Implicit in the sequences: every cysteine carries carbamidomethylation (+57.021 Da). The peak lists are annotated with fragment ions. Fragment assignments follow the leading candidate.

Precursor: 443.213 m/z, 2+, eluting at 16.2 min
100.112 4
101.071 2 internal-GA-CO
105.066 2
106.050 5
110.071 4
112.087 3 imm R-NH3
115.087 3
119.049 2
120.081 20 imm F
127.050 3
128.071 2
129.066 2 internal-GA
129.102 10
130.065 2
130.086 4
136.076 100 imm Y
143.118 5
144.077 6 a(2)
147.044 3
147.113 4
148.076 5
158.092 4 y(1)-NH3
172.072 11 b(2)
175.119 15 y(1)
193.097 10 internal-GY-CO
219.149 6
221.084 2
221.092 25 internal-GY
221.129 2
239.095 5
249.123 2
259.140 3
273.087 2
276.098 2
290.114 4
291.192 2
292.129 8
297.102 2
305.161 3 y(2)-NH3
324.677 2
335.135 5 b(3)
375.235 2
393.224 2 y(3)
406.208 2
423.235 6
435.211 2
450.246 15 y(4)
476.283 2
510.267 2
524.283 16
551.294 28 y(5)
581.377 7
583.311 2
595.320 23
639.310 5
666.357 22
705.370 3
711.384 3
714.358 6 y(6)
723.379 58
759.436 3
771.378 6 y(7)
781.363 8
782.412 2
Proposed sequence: NGYTGAFR
ID confidence: very high, 99%
Other contenders: nothing close
Mods: none; Backbone bonds with an ion: 6 of 7; Observed mass: 884.411 Da; Cleavage: one end was not made by the enzyme; Order not fixed by the main ion series: A6-F7

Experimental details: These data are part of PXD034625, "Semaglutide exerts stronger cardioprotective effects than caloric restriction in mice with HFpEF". The material is from Mus musculus. Aged female mice were fed a high-fat diet with angiotensin II infusion to model HFpEF, then treated with semaglutide, vehicle or pair feeding, and compared with chow controls. Left ventricle and plasma proteomes were measured. The sample: material: blood plasma. The proteins had been digested by trypsin. Acquired with HCD fragmentation.